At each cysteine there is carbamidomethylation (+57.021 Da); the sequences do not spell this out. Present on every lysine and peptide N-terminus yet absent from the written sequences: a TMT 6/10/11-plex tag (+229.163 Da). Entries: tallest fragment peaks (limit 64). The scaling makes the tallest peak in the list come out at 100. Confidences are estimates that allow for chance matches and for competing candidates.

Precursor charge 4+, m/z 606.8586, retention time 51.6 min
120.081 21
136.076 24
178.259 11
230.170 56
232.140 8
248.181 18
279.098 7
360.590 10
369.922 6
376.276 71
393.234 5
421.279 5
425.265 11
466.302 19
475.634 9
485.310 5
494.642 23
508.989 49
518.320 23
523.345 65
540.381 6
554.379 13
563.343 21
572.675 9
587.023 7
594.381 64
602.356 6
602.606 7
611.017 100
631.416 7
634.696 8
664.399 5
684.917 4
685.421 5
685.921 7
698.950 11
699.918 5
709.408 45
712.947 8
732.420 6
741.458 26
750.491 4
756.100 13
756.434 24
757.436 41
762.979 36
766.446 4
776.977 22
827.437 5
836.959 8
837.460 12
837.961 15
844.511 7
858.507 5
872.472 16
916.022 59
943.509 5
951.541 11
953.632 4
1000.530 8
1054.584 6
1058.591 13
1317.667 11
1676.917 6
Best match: YKKPGYGAYDAFK
Estimated confidence: almost certain
Monoisotopic mass: 2423.4024 Da
Matched intensity: 66%
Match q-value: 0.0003
Protein match: Eukaryotic translation initiation factor 2 subunit 1 (Eif2s1, G3H1M4)
Protein's organism: Cricetulus griseus
Measured neutral mass: 2423.405 Da
Order not shown by the fragments: P4-G5
Peak identities:
120.081 21 imm. F
136.076 24 imm. Y
178.259 11 unknown
230.170 56 intact tag
232.140 8 unknown
248.181 18 unknown
279.098 7 int. YD
360.590 10 unknown
369.922 6 b(3)(3+)
376.276 71 y(1)
393.234 5 b(1)
421.279 5 b(5)(3+)
425.265 11 unknown
466.302 19 unknown
475.634 9 b(6)(3+)
485.310 5 unknown
494.642 23 b(7)(3+)
508.989 49 unknown
518.320 23 b(8)(3+)
523.345 65 y(2)
540.381 6 unknown
554.379 13 b(3)(2+)
563.343 21 unknown
572.675 9 b(9)(3+)
587.023 7 unknown
594.381 64 y(3)
602.356 6 parent-H2O(4+)
602.606 7 parent-NH3(4+)
611.017 100 b(10)(3+)
631.416 7 b(5)(2+)
634.696 8 b(11)(3+)
664.399 5 unknown
684.917 4 unknown
685.421 5 unknown
685.921 7 unknown
698.950 11 unknown
699.918 5 unknown
709.408 45 y(4)
712.947 8 b(6)(2+)
732.420 6 unknown
741.458 26 b(7)(2+)
750.491 4 b(2)
756.100 13 unknown
756.434 24 unknown
757.436 41 unknown
762.979 36 unknown
766.446 4 unknown
776.977 22 b(8)(2+)
827.437 5 unknown
836.959 8 unknown
837.460 12 unknown
837.961 15 y(11)(2+)
844.511 7 unknown
858.507 5 b(9)(2+)
872.472 16 y(5)
916.022 59 b(10)(2+)
943.509 5 y(6)
951.541 11 b(11)(2+)
953.632 4 unknown
1000.530 8 y(7)
1054.584 6 unknown
1058.591 13 unknown
1317.667 11 y(10)
1676.917 6 unknown

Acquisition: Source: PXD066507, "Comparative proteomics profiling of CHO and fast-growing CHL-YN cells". Sampled organism(s): Cricetulus griseus. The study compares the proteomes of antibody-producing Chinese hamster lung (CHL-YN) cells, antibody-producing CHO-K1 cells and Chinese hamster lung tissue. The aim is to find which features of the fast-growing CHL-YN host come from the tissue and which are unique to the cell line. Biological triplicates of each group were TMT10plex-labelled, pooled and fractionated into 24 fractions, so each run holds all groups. Sample details: tmt channels: CHO-K1-IgG cells, CHL-YN-IgG cells, lung tissue (triplicates); fraction: 23. The digestion used trypsin. Instrument: Orbitrap Fusion Lumos, HCD.